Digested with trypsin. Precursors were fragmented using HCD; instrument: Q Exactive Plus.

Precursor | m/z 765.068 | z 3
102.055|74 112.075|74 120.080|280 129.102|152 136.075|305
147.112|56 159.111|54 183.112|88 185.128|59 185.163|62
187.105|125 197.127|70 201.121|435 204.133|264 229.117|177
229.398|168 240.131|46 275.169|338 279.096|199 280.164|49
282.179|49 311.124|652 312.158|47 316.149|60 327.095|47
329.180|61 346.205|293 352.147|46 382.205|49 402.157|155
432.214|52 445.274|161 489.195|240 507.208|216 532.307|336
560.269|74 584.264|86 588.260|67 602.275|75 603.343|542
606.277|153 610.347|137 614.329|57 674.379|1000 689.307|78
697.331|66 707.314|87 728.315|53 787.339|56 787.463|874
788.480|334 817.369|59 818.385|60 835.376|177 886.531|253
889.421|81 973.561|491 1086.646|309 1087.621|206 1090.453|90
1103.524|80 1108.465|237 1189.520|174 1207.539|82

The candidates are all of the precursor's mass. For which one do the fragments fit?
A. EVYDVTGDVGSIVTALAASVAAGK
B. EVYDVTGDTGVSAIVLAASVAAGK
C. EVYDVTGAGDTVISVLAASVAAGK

C, i.e. EVYDVTGAGDTVISVLAASVAAGK. Matched b and y ion counts: 13 for A, 14 for B and 19 for C.

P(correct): 0.99
Fragment ions: {"102.055": "a1", "129.102": "y1-H2O", "136.075": "imm. Y", "147.112": "y1", "185.128": "internal LA", "187.105": "y2-NH3", "201.121": "a2", "204.133": "y2", "229.117": "b2", "275.169": "y3", "279.096": "internal YD", "316.149": "internal DVT", "329.180": "y4-NH3", "346.205": "y4", "445.274": "y5", "489.195": "b4-H2O", "507.208": "b4", "532.307": "y6", "588.260": "b5-H2O", "603.343": "y7", "606.277": "b5", "674.379": "y8", "689.307": "b6-H2O", "707.314": "b6", "787.463": "y9", "817.369": "b8-H2O", "835.376": "b8", "886.531": "y10", "973.561": "y11", "1086.646": "y12", "1090.453": "b11-H2O", "1108.465": "b11", "1189.520": "b12-H2O", "1207.539": "b12"}